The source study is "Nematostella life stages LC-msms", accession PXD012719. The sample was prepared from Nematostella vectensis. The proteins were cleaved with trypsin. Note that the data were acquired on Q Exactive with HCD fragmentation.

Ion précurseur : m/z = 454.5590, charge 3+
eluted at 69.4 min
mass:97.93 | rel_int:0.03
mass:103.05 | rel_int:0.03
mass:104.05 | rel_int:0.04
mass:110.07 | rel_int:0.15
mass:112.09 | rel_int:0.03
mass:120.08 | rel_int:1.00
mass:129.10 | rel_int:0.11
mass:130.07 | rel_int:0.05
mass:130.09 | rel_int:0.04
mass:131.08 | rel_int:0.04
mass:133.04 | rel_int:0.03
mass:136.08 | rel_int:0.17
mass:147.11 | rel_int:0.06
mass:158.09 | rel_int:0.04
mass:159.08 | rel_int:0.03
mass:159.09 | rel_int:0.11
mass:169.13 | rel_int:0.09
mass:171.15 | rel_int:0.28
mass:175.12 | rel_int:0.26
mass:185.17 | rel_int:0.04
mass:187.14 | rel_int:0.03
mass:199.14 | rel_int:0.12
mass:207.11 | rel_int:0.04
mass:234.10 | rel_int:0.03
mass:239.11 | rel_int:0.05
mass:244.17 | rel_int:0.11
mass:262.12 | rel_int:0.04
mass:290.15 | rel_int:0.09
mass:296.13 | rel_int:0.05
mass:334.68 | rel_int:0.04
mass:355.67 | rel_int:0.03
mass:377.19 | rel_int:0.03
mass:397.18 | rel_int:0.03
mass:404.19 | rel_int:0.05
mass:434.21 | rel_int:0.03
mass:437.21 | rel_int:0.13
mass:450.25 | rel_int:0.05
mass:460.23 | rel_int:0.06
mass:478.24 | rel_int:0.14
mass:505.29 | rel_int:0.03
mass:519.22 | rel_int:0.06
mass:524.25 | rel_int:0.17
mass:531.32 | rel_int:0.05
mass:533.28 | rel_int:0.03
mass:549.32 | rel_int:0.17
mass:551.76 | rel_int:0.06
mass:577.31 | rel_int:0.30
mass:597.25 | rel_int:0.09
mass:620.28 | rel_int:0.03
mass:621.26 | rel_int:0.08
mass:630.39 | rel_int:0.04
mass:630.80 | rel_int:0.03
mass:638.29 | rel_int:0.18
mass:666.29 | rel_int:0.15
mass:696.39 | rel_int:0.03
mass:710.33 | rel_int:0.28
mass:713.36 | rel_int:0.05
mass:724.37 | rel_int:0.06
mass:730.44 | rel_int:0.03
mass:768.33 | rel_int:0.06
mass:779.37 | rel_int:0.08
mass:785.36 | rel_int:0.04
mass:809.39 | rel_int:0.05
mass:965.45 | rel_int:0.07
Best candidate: (+57.02)-RYTVFNSFDR - 0.70
Precursor neutral mass: 1360.655 Da
Peaks accounted for:
mass:97.93 | rel_int:0.03 | ann:none
mass:103.05 | rel_int:0.03 | ann:none
mass:104.05 | rel_int:0.04 | ann:none
mass:110.07 | rel_int:0.15 | ann:none
mass:112.09 | rel_int:0.03 | ann:immonium R-NH3
mass:120.08 | rel_int:1.00 | ann:immonium F
mass:129.10 | rel_int:0.11 | ann:none
mass:130.07 | rel_int:0.05 | ann:none
mass:130.09 | rel_int:0.04 | ann:none
mass:131.08 | rel_int:0.04 | ann:none
mass:133.04 | rel_int:0.03 | ann:none
mass:136.08 | rel_int:0.17 | ann:immonium Y
mass:147.11 | rel_int:0.06 | ann:none
mass:158.09 | rel_int:0.04 | ann:y1-NH3
mass:159.08 | rel_int:0.03 | ann:none
mass:159.09 | rel_int:0.11 | ann:none
mass:169.13 | rel_int:0.09 | ann:none
mass:171.15 | rel_int:0.28 | ann:none
mass:175.12 | rel_int:0.26 | ann:y1
mass:185.17 | rel_int:0.04 | ann:none
mass:187.14 | rel_int:0.03 | ann:none
mass:199.14 | rel_int:0.12 | ann:none
mass:207.11 | rel_int:0.04 | ann:none
mass:234.10 | rel_int:0.03 | ann:none
mass:239.11 | rel_int:0.05 | ann:none
mass:244.17 | rel_int:0.11 | ann:none
mass:262.12 | rel_int:0.04 | ann:internal FN
mass:290.15 | rel_int:0.09 | ann:y2
mass:296.13 | rel_int:0.05 | ann:none
mass:334.68 | rel_int:0.04 | ann:none
mass:355.67 | rel_int:0.03 | ann:none
mass:377.19 | rel_int:0.03 | ann:b2
mass:397.18 | rel_int:0.03 | ann:none
mass:404.19 | rel_int:0.05 | ann:none
mass:434.21 | rel_int:0.03 | ann:none
mass:437.21 | rel_int:0.13 | ann:y3
mass:450.25 | rel_int:0.05 | ann:a3
mass:460.23 | rel_int:0.06 | ann:b3-H2O
mass:478.24 | rel_int:0.14 | ann:b3
mass:505.29 | rel_int:0.03 | ann:none
mass:519.22 | rel_int:0.06 | ann:none
mass:524.25 | rel_int:0.17 | ann:y4
mass:531.32 | rel_int:0.05 | ann:none
mass:533.28 | rel_int:0.03 | ann:none
mass:549.32 | rel_int:0.17 | ann:a4
mass:551.76 | rel_int:0.06 | ann:none
mass:577.31 | rel_int:0.30 | ann:b4
mass:597.25 | rel_int:0.09 | ann:none
mass:620.28 | rel_int:0.03 | ann:y5-H2O
mass:621.26 | rel_int:0.08 | ann:y5-NH3
mass:630.39 | rel_int:0.04 | ann:none
mass:630.80 | rel_int:0.03 | ann:none
mass:638.29 | rel_int:0.18 | ann:y5
mass:666.29 | rel_int:0.15 | ann:none
mass:696.39 | rel_int:0.03 | ann:a5
mass:710.33 | rel_int:0.28 | ann:none
mass:713.36 | rel_int:0.05 | ann:none
mass:724.37 | rel_int:0.06 | ann:b5
mass:730.44 | rel_int:0.03 | ann:none
mass:768.33 | rel_int:0.06 | ann:y6-NH3
mass:779.37 | rel_int:0.08 | ann:none
mass:785.36 | rel_int:0.04 | ann:y6
mass:809.39 | rel_int:0.05 | ann:none
mass:965.45 | rel_int:0.07 | ann:none